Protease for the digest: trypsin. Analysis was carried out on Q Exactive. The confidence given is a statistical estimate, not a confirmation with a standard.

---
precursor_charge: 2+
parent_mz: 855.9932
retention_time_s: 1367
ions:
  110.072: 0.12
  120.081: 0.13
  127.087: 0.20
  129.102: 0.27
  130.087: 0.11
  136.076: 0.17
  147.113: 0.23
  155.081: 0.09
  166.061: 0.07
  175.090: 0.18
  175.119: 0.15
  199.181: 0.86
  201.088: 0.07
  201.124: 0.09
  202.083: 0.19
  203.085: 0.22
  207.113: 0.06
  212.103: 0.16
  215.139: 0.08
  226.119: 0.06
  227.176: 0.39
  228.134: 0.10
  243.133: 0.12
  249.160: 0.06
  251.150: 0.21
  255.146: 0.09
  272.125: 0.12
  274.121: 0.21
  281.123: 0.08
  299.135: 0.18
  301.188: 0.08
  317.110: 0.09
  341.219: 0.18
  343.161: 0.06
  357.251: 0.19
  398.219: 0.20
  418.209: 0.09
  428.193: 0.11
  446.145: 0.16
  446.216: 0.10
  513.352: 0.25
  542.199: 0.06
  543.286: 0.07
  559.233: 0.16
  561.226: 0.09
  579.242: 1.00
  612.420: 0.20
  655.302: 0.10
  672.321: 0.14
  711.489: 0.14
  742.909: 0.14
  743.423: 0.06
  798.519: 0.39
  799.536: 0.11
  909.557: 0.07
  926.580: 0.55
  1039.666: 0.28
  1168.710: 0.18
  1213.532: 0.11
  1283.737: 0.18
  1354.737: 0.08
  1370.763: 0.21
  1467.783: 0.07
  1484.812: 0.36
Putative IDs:
* IINSDEIQSVVRPIK, probability 0.99
Molecular formula: C75H131N21O24
Monoisotopic mass: 1709.9676 Da
Error: +2.5 ppm
Matched intensity: 54%
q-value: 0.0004
Observed mass: 1709.972 Da
Peak assignments: y1 at 147.113, y3 at 357.251, y4 at 513.352, y5 at 612.420, y6 at 711.489, y7 at 798.519, y8 at 926.580, y9 at 1039.666, y10 at 1168.710, y11 at 1283.737, y12 at 1370.763, y13 at 1484.812, y13(2+) at 742.909, b2 at 227.176, b3 at 341.219, b6 at 672.321, b12 at 1354.737, y1-H2O at 129.102, y1-NH3 at 130.087, y8-NH3 at 909.557, y13-NH3 at 1467.783, b6-NH3 at 655.302, a2 at 199.181, internal NS at 202.083, internal EI-CO at 215.139, internal IN at 228.134, internal EI at 243.133, internal NSD at 317.110